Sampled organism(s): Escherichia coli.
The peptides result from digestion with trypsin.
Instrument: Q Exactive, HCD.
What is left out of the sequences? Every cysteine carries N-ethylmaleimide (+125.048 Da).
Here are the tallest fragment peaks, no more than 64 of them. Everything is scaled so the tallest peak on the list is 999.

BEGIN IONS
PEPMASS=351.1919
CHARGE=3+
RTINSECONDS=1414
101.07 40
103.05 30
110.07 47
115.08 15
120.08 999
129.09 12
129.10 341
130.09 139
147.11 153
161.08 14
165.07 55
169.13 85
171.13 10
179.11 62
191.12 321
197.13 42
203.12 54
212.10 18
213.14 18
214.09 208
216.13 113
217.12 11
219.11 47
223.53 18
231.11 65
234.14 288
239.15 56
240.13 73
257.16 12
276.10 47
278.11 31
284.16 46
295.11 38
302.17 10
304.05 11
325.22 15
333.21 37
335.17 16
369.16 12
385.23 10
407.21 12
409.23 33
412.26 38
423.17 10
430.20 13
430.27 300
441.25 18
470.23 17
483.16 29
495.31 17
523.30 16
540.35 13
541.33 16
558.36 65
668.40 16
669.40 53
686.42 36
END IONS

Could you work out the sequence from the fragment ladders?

Charge 3+ and m/z 351.1919 put the neutral mass of the precursor at 1050.554 Da.

y ions read from the C-terminal end; the starting point is water plus a proton (19.018):
y1 147.11: +128.09 = K
y2 234.14: +87.03 = S
y3 333.21: +99.07 = V
y4 430.27: +97.06 = P
y5 558.36: +128.09 = K
y6 686.42: +128.06 = Q
Last y ion to MH+: 365.14 = unidentified residues

Partial sequence: <365.14>QKPVSK.

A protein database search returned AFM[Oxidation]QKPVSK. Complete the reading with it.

365.14 Da is AFM[Oxidation], whose residues add up to 365.141.
The peptide's calculated mass is 1050.553 Da.

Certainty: very strong, 99%
Annotation:
101.07	Imm-Q
120.08	Imm-F
129.10	y1-H2O
130.09	y1-NH3
147.11	y1
169.13	int. PV-CO
191.12	a2
197.13	int. PV
216.13	y2-H2O
217.12	y2-NH3
219.11	b2
234.14	y2
257.16	int. QK
276.10	int. M[Oxidation]Q
284.16	int. PVS
295.11	int. FM[Oxidation]
325.22	int. KPV
333.21	y3
412.26	y4-H2O
423.17	int. FM[Oxidation]Q
430.27	y4
540.35	y5-H2O
558.36	y5
668.40	y6-H2O
669.40	y6-NH3
686.42	y6